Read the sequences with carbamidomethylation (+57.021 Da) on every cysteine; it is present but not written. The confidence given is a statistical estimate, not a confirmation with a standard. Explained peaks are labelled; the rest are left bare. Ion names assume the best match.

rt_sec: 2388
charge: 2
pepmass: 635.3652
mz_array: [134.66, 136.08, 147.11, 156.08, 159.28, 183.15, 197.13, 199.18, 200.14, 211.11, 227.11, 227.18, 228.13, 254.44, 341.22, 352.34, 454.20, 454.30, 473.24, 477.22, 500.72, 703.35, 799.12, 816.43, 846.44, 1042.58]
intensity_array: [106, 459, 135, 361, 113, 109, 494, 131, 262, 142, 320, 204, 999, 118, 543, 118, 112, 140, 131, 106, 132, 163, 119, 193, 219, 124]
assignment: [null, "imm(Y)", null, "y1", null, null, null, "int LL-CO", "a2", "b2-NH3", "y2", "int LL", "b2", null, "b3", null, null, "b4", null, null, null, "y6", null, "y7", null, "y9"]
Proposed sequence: LNLLLYEAIAH
Conf.: firm
Other contenders: none found
PTMs: none; Elemental formula: C60H96N14O16; Calculated mass: 1268.7129 Da; Mass error: +2.3 ppm; Explained intensity: 67%; Cleavages seen: 6 of 10; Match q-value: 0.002; Measured neutral mass: 1268.716 Da; Order taken from the database: L1-N2, Y6-I9

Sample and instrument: Recorded for this sample: organism: Plasmodium falciparum; strain: NF54; extract: streptavidin pull-down of biotinylated proteins; method: nanoLC-MS/MS Orbitrap Exploris 480 DDA positive mode. Protein digestion was performed with trypsin. Acquired with HCD fragmentation.